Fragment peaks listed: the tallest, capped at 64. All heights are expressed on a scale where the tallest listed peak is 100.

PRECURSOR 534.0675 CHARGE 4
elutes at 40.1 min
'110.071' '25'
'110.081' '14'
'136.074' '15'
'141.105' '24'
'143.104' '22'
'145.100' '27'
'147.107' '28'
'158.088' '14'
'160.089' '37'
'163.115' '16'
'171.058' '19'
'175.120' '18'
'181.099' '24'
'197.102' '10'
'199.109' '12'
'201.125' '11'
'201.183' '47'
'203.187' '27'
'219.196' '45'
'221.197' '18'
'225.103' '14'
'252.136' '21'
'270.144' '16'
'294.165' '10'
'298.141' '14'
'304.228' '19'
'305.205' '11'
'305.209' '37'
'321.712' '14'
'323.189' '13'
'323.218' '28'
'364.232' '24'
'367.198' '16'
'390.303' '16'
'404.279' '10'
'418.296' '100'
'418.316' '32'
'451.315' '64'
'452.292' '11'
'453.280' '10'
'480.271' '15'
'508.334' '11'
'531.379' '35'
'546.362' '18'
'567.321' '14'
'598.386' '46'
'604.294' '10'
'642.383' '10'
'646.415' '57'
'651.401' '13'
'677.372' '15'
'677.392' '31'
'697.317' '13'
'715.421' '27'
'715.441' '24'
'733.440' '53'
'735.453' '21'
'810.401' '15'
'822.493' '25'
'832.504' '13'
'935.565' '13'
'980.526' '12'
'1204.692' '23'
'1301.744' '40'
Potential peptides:
1) [+304.2054]-LLDSVPPTAISHFK[+304.2054], 0.99
Molecular formula: C85[13C]14H161N23[15N]2O26
Precursor mass error: -2.2 ppm
Share of listed intensity explained: 42%
Protein: Nucleolar RNA helicase 2 (Ddx21, Q9JIK5)
Location: 654-667
Ions assigned: H immonium (110.071); internal PTA-H2O (252.136); internal PTA (270.144); internal PPTA (367.198); a1 (390.303); b1 (418.296); y1 (451.315); b2 (531.379); y2 (598.386); y9-H2O^2 (642.383); b3 (646.415); b4-H2O (715.421); b4 (733.440); y3 (735.453); y4 (822.493); b5 (832.504); y5 (935.565); y8 (1204.692); y9 (1301.744)

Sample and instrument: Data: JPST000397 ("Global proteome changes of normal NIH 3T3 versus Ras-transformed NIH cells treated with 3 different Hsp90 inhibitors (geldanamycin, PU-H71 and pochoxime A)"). The origin of the sample is Mus musculus. Sample conditions: material: cultured fibroblast cells; time: 24 h treatment; medium: DMEM with 10% fetal bovine serum; mixed in run: normal NIH-3T3 and Ras-transformed NIH-3T3 cells treated with vehicle (DMSO), geldanamycin, PU-H71 or pochoxime A. The proteins had been digested by trypsin. Mass spectrometer: TripleTOF 5600.